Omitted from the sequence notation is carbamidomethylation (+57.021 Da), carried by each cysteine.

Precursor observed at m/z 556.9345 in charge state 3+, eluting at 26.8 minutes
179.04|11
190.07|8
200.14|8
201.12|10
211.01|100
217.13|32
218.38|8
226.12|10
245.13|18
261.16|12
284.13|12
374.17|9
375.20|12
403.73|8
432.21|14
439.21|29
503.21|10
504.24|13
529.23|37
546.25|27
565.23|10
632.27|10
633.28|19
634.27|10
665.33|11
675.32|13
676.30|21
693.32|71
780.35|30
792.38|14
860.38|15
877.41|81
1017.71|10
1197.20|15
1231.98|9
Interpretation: KSTDNFVPFEENNK
Certainty: 99%
Elemental formula: C73H109N19O26
Calculated mass: 1667.7791 Da
Error: +1.5 ppm
Cleavages seen: 9 of 13
Specificity: one end was not made by the enzyme
Residues the ladder does not order: K1-D4, N13-K14
Peak labels:
179.04|11 = ?
190.07|8 = ?
200.14|8 = ?
201.12|10 = ?
211.01|100 = ?
217.13|32 = int. PF-CO
218.38|8 = ?
226.12|10 = ?
245.13|18 = int. PF
261.16|12 = y2
284.13|12 = ?
374.17|9 = int. PFE
375.20|12 = y3
403.73|8 = ?
432.21|14 = b4
439.21|29 = y7^2+
503.21|10 = int. PFEE
504.24|13 = y4
529.23|37 = b5-NH3
546.25|27 = b5
565.23|10 = ?
632.27|10 = ?
633.28|19 = y5
634.27|10 = ?
665.33|11 = a6
675.32|13 = b6-H2O
676.30|21 = b6-NH3
693.32|71 = b6
780.35|30 = y6
792.38|14 = b7
860.38|15 = y7-NH3
877.41|81 = y7
1017.71|10 = ?
1197.20|15 = ?
1231.98|9 = ?

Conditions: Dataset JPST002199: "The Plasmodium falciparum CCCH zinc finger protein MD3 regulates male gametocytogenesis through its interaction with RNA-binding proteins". Sample details: organism: Plasmodium falciparum. Protease: trypsin. Ion dissociation was performed by HCD.